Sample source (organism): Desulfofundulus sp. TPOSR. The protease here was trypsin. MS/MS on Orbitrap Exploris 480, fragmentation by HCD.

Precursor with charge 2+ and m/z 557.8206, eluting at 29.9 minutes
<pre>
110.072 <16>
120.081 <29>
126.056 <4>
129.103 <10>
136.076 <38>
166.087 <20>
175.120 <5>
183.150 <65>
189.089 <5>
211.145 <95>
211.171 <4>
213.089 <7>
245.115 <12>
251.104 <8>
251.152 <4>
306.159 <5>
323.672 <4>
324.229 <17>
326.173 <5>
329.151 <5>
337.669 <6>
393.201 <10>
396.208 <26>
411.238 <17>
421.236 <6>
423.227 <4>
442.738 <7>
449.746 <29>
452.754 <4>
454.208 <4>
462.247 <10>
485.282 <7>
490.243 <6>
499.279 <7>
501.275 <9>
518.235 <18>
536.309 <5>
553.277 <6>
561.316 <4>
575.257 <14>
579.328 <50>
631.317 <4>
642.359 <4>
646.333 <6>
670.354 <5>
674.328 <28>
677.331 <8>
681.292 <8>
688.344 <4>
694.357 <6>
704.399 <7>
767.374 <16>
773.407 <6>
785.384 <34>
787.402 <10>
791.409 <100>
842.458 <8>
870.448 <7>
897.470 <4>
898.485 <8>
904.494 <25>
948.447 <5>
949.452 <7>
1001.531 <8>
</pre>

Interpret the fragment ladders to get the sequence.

With m/z 557.8206 and charge 2+, the precursor has a neutral mass of 1113.627 Da.

y series, reading in from the C-terminus, initial value water plus a proton (19.018):
y 411.238: +392.220 = unidentified residues
y 579.328: +168.090 = maybe A + P; order not shown
y 694.357: +115.029 = D
y 791.409: +97.052 = P
y 904.494: +113.085 = L/I
y 1001.531: +97.037 = P
Remainder from the last y ion to MH+: 113.10 = L/I

Start at 1.007 (a proton) and follow the b series from the N-terminus:
b2 211.145: +210.138 = maybe L/I + P; order not shown
b3 324.229: +113.084 = L/I
b5 536.309: +212.080 = maybe D + P; order not shown
b7 704.399: +168.090 = maybe A + P; order not shown
b9 898.485: +194.086 = maybe G + H, or P + P; order not shown
Spacing between the final b ion and MH+ minus water: 198.14 = maybe V + V

Reading, N- to C-terminus: LPLPD[168.090][194.086][198.14] (unresolved stretches are given as masses). L stands for leucine or isoleucine, which have the same mass.

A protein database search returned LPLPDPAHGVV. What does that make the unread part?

PA accounts for the 168.090 gap (calc. 168.090).
HG accounts for the 194.086 gap (calc. 194.080).
VV accounts for the 198.14 gap (calc. 198.137).
The peptide's calculated mass is 1113.618 Da.

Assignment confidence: 99%
Ion assignments: y8 at 791.41, b2 at 211.15, a2 at 183.15, y6 at 579.33, b9++ at 449.75, y8++ at 396.21, y9 at 904.49, internal-PDPAH at 518.24, y4 at 411.24, b3 at 324.23, immonium H at 110.07, internal-PDPAHG at 575.26, internal-PAHGV at 462.25, y10++ at 501.28, y10 at 1001.53, b9 at 898.49, internal-PD at 213.09, b7 at 704.40, b10++ at 499.28, y7 at 694.36, b8++ at 421.24, y8-H2O at 773.41, b5 at 536.31, internal-PAH at 306.16, internal-LPD at 326.17, internal-PLPD at 423.23, y9++ at 452.75